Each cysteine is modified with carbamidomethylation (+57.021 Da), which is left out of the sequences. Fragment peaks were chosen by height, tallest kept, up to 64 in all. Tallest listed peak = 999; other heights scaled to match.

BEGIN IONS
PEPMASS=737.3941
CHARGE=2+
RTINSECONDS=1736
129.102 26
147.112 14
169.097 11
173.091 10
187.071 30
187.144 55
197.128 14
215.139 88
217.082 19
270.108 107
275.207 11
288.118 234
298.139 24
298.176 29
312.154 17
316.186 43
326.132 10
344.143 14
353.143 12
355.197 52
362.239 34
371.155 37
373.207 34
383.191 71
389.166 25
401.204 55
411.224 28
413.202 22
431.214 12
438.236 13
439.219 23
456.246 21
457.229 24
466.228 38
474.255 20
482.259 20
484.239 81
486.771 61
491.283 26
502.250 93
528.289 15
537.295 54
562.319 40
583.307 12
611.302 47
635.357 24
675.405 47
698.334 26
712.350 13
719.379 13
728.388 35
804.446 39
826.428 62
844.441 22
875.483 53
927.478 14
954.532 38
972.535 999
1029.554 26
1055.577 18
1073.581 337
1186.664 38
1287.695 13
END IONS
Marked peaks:
| m/z | ion |
|---|---|
| 129.102 | y1-H2O |
| 147.112 | y1 |
| 169.097 | int(PA) |
| 187.071 | b2 |
| 187.144 | int(TL-CO) |
| 197.128 | int(TL-H2O) |
| 215.139 | int(TL) |
| 217.082 | int(DT) |
| 270.108 | b3-H2O |
| 275.207 | y2 |
| 288.118 | b3 |
| 298.139 | int(PAE) |
| 298.176 | int(TLT-H2O) |
| 316.186 | int(TLT) |
| 362.239 | y3 |
| 373.207 | a4 |
| 383.191 | b4-H2O |
| 401.204 | b4 |
| 411.224 | int(PAEL) |
| 431.214 | int(DTLT) |
| 474.255 | y4-NH3 |
| 482.259 | int(PAELA) |
| 484.239 | b5-H2O |
| 486.771 | y9 2+ |
| 491.283 | y4 |
| 502.250 | b5 |
| 528.289 | y10-H2O 2+ |
| 537.295 | y10 2+ |
| 562.319 | y5 |
| 611.302 | int(PAELAE) |
| 635.357 | y12-H2O 2+ |
| 675.405 | y6 |
| 728.388 | precursor-H2O 2+ |
| 804.446 | y7 |
| 875.483 | y8 |
| 954.532 | y9-H2O |
| 972.535 | y9 |
| 1055.577 | y10-H2O |
| 1073.581 | y10 |
| 1186.664 | y11 |
Interpretation: ADTLTPAELAESKK
Reliability: 0.99
Molecular formula: C63H108N16O24; Calculated monoisotopic mass: 1472.7722 Da; Precursor error: +1.0 ppm; Explained intensity: 85%; Species: Sordaria macrospora; Observed mass: 1472.774 Da

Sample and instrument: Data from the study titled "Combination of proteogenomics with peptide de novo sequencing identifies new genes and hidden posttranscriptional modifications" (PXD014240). Sample: Sordaria macrospora. Recorded for this sample: strain: R19027 (wild type); genotype: wild type; genome: PRJNA391581; material: mycelium; time: 7 days; medium: BMM liquid medium; method: trypsin digestion, pH 8. The digest was prepared with trypsin.